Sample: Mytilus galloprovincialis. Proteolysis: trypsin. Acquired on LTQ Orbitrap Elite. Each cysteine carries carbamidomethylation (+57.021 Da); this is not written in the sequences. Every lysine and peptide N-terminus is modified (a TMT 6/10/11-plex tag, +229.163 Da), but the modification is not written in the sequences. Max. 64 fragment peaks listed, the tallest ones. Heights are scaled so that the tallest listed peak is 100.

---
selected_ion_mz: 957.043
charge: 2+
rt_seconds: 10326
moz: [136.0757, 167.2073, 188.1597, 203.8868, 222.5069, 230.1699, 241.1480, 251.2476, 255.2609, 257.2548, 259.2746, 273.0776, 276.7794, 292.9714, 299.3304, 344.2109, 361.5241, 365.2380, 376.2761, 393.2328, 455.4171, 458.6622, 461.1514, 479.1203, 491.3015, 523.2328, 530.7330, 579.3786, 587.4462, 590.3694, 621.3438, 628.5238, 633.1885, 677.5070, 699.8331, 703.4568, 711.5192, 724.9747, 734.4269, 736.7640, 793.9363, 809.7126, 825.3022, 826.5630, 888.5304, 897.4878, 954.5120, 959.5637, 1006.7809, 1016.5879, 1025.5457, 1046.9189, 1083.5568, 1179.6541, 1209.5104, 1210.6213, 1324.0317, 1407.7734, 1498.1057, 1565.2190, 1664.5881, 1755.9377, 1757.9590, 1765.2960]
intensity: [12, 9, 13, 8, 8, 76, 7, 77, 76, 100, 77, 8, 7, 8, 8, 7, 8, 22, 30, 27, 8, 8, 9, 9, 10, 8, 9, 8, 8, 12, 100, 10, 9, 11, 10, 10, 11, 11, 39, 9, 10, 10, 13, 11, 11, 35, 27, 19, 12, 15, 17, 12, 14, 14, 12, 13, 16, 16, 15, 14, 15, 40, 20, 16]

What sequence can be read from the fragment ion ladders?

At charge 2+, a precursor m/z of 957.043 gives a neutral mass of 1912.071 Da.

In the y series, reading runs from the C-terminus and begins at water plus a proton (19.018):
y1 376.2761: +357.2583 = K(+229.16)
y2 491.3015: +115.0254 = D
y3 590.3694: +99.0679 = V
y4 703.4568: +113.0874 = L/I
y6 888.5304: +185.0736 = perhaps A + N, or G + Q (order unknown)
y7 959.5637: +71.0333 = A
y8 1016.5879: +57.0242 = G
y9 1179.6541: +163.0662 = Y
y11 1407.7734: +228.1193 = perhaps D + L/I, or E + V (order unknown)
What remains between the final y ion and the whole peptide (MH+)? 505.31 = perhaps L/I + Y, after taking off the terminal +229.16 (order unknown)

Reading the b ions from the N-terminus, with a proton (1.007) as the start:
b1 393.2328: +392.2255 = Y with the terminal +229.16
b3 621.3438: +228.1110 = perhaps D + L/I, or E + V, or M + P (order unknown)
b4 734.4269: +113.0831 = L/I
b5 897.4878: +163.0609 = Y
b6 954.5120: +57.0242 = G
b7 1025.5457: +71.0337 = A
b9 1210.6213: +185.0756 = perhaps A + N, or G + Q (order unknown)

From b 393.2328, y 1407.7734 and the neutral mass: 113.08 = L/I
From b 621.3438, y 1407.7734 and the neutral mass: 115.03 = D

Together the steps give YLDLYGA(185.0756 Da)LVDK, with each open stretch written as its mass. L is written for L/I.

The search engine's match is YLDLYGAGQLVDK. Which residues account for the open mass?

185.0756 = GQ (calculated 185.080)
Whole peptide: calculated 1912.071 Da, measured 1912.071.

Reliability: secure
Peak annotations:
ion	m/z
Imm-Y	136.08
tag ion	230.17
a1	365.24
y1	376.28
b1	393.23
y2	491.30
y3	590.37
b3	621.34
y4	703.46
b4	734.43
y6	888.53
b5	897.49
b6	954.51
y7	959.56
y8	1016.59
b7	1025.55
y9	1179.65
b9	1210.62
y11	1407.77